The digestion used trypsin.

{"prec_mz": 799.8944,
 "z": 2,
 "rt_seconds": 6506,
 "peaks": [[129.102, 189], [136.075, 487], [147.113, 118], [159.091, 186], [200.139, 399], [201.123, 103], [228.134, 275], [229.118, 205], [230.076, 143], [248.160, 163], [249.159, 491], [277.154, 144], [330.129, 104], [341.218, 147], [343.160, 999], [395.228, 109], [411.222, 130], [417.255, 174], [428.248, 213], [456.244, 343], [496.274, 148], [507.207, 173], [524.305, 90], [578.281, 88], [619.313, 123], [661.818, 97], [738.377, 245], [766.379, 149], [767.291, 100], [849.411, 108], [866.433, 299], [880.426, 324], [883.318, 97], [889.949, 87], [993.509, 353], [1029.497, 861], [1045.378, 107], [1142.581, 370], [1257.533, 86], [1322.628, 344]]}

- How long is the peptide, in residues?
  13 residues in total.

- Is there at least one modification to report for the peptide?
  None.

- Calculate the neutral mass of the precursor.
  From (m/z − 1.00728) × 2 we get 1597.774 Da.

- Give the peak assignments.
  129.102 is y1-H2O; 136.075 is immonium Y; 147.113 is y1; 249.159 is a2; 277.154 is b2; 330.129 is internal-DDV; 417.255 is y3; 507.207 is b4; 619.313 is y5; 661.818 is y11²⁺; 766.379 is y6; 880.426 is y7; 993.509 is y8; 1322.628 is y11

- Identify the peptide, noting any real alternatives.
  * YIDDVLNFSDNRK 99%

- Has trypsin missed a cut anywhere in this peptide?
  The enzyme failed to cut after R12, giving a count of 1.

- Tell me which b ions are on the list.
  b2 and b4.

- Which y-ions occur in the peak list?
  y1, y3, y5, y6, y7, y8 and y11.

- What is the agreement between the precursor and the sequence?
  Since the calculated m/z is 799.8941, the error works out to +0.4 ppm.